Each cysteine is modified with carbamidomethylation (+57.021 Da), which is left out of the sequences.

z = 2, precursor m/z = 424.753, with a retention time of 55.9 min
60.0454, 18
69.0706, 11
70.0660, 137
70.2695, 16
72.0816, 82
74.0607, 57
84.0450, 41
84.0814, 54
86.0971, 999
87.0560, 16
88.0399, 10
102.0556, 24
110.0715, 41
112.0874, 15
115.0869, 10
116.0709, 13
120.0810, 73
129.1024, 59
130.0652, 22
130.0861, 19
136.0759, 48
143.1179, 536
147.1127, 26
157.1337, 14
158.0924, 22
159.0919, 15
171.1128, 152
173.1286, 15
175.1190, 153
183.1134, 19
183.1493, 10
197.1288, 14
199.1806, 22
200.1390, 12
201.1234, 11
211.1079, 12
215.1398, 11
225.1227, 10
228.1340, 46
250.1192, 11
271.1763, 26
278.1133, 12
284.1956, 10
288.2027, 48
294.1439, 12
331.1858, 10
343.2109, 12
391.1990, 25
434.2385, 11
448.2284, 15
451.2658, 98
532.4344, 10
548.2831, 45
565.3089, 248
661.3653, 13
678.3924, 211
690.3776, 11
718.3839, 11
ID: LGLGGYIR - less likely, 35%; GLLNYLR - less likely, 35%
The evidence is split between these peptides.
Neutral mass: 847.491 Da
Fragment assignments (best match): {"L/I immonium": 86.0971, "R-NH3 immonium": 112.0874, "Y immonium": 136.0759, "a2": 143.1179, "y1-NH3": 158.0924, "b2": 171.1128, "y1": 175.1190, "internal-GLG": 228.1340, "y2-NH3": 271.1763, "internal-GGY": 278.1133, "b3": 284.1956, "y2": 288.2027, "y6-NH3++": 331.1858, "internal-LGGY": 391.1990, "y3-NH3": 434.2385, "y3": 451.2658, "y5-NH3": 548.2831, "y5": 565.3089, "y6-NH3": 661.3653, "y6": 678.3924, "y7-NH3": 718.3839}

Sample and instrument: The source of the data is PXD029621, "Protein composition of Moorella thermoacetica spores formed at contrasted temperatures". The specimen is from Moorella thermoacetica ATCC 39073. Spores lysed by bead beating, proteins given a short SDS-PAGE migration and in-gel trypsin digestion; nanoLC C18 75-min gradient on a Q Exactive Plus, data-dependent HCD, label-free spectral counting. Recorded for this sample: strain: ATCC 39073; material: spores; treatment: sporulation at 55 °C; medium: meat liver agar; extract: total spore protein extract. The proteins had been digested by trypsin. MS2 spectra: HCD, acquired on Exactive Plus.